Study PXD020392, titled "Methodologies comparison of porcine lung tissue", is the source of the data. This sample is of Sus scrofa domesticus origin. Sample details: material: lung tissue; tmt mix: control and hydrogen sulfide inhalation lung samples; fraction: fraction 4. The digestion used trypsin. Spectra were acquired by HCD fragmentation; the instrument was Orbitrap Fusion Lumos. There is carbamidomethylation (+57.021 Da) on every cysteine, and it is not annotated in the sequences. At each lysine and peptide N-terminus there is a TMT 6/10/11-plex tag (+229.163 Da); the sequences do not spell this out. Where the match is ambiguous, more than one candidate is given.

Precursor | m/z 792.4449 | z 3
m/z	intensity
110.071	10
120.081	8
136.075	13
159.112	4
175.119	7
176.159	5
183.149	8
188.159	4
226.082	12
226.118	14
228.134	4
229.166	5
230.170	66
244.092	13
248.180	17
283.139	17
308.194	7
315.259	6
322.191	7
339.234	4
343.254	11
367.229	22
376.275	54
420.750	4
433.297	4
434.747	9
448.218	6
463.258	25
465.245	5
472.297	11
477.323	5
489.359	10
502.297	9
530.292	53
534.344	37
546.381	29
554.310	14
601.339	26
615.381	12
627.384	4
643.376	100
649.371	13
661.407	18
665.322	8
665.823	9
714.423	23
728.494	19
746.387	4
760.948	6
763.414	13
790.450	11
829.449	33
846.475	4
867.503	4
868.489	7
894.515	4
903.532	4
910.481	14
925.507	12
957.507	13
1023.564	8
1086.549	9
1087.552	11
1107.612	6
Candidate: HYLPQGLSVQLFNDGTK
P(correct): 99%
PTMs: only the fixed ones
Chemical formula: C103[13C]8H173N25[15N]2O30
Calculated mass: 2374.3051 Da
Bonds covered: 12 of 16
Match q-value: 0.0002
Neutral mass: 2374.313 Da
Stretches of unproven order: P4-Q5, L7-Q10
Labelled peaks:
110.071	10	imm. H
120.081	8	imm. F
136.075	13	imm. Y
159.112	4	unknown
175.119	7	unknown
176.159	5	unknown
183.149	8	unknown
188.159	4	unknown
226.082	12	unknown
226.118	14	internal PQ
228.134	4	internal VQ
229.166	5	unknown
230.170	66	cleaved tag
244.092	13	unknown
248.180	17	unknown
283.139	17	internal PQG
308.194	7	unknown
315.259	6	unknown
322.191	7	b3 2+
339.234	4	a1
343.254	11	unknown
367.229	22	b1
376.275	54	y1
420.750	4	unknown
433.297	4	unknown
434.747	9	b5 2+
448.218	6	unknown
463.258	25	b6 2+
465.245	5	unknown
472.297	11	unknown
477.323	5	y2
489.359	10	unknown
502.297	9	a2
530.292	53	b2
534.344	37	y3
546.381	29	unknown
554.310	14	b8-H2O 2+
601.339	26	unknown
615.381	12	a3
627.384	4	unknown
643.376	100	b3
649.371	13	y4
661.407	18	unknown
665.322	8	unknown
665.823	9	unknown
714.423	23	unknown
728.494	19	unknown
746.387	4	y5-NH3
760.948	6	unknown
763.414	13	y5
790.450	11	unknown
829.449	33	unknown
846.475	4	unknown
867.503	4	unknown
868.489	7	b5
894.515	4	unknown
903.532	4	unknown
910.481	14	y6
925.507	12	b6
957.507	13	unknown
1023.564	8	y7
1086.549	9	unknown
1087.552	11	unknown
1107.612	6	b8-H2O